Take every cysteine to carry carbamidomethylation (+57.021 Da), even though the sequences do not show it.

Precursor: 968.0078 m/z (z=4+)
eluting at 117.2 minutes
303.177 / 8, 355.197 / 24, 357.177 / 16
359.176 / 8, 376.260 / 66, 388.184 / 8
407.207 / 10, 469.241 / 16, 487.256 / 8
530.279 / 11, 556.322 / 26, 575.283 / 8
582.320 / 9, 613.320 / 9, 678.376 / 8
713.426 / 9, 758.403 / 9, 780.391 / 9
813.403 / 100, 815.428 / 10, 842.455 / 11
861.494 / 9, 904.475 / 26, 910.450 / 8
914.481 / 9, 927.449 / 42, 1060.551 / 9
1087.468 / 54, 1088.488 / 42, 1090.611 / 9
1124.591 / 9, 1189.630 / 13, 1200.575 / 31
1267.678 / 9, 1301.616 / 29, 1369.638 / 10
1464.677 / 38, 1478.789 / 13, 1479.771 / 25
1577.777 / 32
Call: SVNSVLLFTILNPIYSITTDVLYTICNPCGPVQR picked at isotope +1 (0.85); or something else (0.15)
Molecular formula: C174H279N43O52S2
Calculated monoisotopic mass: 3866.9951 Da
Explained intensity: 54%
Bond coverage: 12 of 33
Protein match: Heterogeneous nuclear ribonucleoprotein L (HNRNPL, P14866)
Protein's organism: Homo sapiens
Residues whose order the peaks leave open: S1-S4, F8-V21, P28-C29, G30-V32, Q33-R34
Ions assigned: 813.403: y7 | 1087.468: y9 | 927.449: y8 | 1464.677: y12 | 1577.777: y13 | 1200.575: y10 | 1301.616: y11 | 556.322: y5 | 469.241: b5-H2O | 407.207: y7²⁺ | 713.426: b7 | 582.320: b6-H2O | 780.391: y13-H2O²⁺ | 487.256: b5 | 388.184: b4 | 303.177: y2

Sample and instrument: Organism: Homo sapiens. Conditions of this sample: material: lung tissue; clinical group: lung adenocarcinoma tumor; method: nanoLC-MS/MS, Q Exactive Plus, data-dependent, label-free. Protein digestion was performed with trypsin. Fragmentation was done with HCD.